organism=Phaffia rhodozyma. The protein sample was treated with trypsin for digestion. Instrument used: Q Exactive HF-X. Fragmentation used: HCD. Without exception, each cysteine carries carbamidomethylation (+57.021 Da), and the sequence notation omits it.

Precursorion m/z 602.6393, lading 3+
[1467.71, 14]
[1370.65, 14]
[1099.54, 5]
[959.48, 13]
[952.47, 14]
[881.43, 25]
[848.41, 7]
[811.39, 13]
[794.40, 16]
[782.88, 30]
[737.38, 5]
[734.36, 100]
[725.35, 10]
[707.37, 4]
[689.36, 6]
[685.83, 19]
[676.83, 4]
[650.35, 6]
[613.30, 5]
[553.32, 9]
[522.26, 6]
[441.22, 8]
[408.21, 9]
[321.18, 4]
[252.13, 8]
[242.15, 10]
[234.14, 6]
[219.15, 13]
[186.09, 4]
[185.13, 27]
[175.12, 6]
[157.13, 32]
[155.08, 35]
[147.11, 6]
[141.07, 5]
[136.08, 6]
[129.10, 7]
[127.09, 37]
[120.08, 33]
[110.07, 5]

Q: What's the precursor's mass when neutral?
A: 1804.896 Da. Working: subtract the proton mass 1.00728 from the m/z, then multiply by 3.

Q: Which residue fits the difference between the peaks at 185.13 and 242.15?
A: Here the gap is 57.02, a match for glycine (G) with its residue mass of 57.02.

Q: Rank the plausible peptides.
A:
#1 LAGPPPSSFASGSK(+114.04)SSSK (prob. 0.99)

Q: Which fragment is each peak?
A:
imm(F)	120.08
int. GP-CO	127.09
y1-H2O+	129.10
y1+	147.11
int. GP	155.08
a2+	157.13
b2+	185.13
y2+	234.14
b3+	242.15
int. GPP	252.13
y3+	321.18
y4+	408.21
y8++	441.22
y15+++	522.26
int. PPPSSF	613.30
y5+	650.35
y13-H2O++	676.83
y13++	685.83
b8-H2O+	689.36
b8+	707.37
y14-H2O++	725.35
y14++	734.36
y6+	737.38
y15++	782.88
y7+	794.40
y16++	811.39
y8+	881.43
y9+	952.47
y10+	1099.54
y13+	1370.65
y14+	1467.71